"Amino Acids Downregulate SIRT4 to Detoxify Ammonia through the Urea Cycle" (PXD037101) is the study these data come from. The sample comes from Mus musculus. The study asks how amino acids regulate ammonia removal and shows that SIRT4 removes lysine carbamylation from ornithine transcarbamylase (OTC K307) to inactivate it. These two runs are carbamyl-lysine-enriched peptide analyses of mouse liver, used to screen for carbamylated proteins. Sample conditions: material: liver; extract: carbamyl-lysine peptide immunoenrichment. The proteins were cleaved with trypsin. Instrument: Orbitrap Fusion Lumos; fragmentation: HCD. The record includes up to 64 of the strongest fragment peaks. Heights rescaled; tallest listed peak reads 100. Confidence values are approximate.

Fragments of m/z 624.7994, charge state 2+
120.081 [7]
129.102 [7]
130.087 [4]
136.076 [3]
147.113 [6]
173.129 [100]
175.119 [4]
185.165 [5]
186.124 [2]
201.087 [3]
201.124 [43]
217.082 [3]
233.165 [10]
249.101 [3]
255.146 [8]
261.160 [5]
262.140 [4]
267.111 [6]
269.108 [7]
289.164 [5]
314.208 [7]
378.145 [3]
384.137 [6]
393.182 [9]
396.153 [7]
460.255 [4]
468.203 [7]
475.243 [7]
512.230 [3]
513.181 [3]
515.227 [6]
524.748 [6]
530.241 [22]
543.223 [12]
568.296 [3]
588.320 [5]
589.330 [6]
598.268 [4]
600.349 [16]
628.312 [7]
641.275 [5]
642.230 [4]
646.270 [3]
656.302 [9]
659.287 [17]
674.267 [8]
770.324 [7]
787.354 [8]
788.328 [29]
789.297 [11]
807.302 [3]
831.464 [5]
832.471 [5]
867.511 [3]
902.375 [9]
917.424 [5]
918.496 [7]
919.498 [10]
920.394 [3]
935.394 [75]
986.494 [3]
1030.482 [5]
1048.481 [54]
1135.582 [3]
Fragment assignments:
- 120.081: imm F
- 129.102: y(1)-H2O
- 130.087: y(1)-NH3
- 147.113: y(1)
- 173.129: a(2)
- 201.124: b(2)
- 233.165: internal IF-CO
- 249.101: internal EH-H2O
- 261.160: internal IF
- 262.140: y(2)
- 267.111: internal EH
- 269.108: internal HM
- 314.208: b(3)
- 378.145: internal EEH-H2O
- 384.137: internal HMD
- 393.182: y(3)
- 396.153: internal EEH
- 468.203: y(7)++
- 512.230: y(4)-H2O
- 513.181: internal EHMD
- 524.748: y(8)++
- 530.241: y(4)
- 543.223: internal FEEH
- 641.275: y(5)-H2O
- 659.287: y(5)
- 770.324: y(6)-H2O
- 788.328: y(6)
- 935.394: y(7)
- 1030.482: y(8)-H2O
- 1048.481: y(8)
First choice: SIIFEEHMDK
Confidence in the match: 0.99
Runners-up: none
Molecular formula: C55H85N13O18S
Mass error: -1.1 ppm
Explained intensity: 72%
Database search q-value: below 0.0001
From protein: 3-hydroxyisobutyryl-CoA hydrolase, mitochondrial (Hibch, Q8QZS1)
Residues: 257-266
Taxon: Mus musculus
Observed mass: 1247.584 Da
Residues the ladder does not order: S1-I2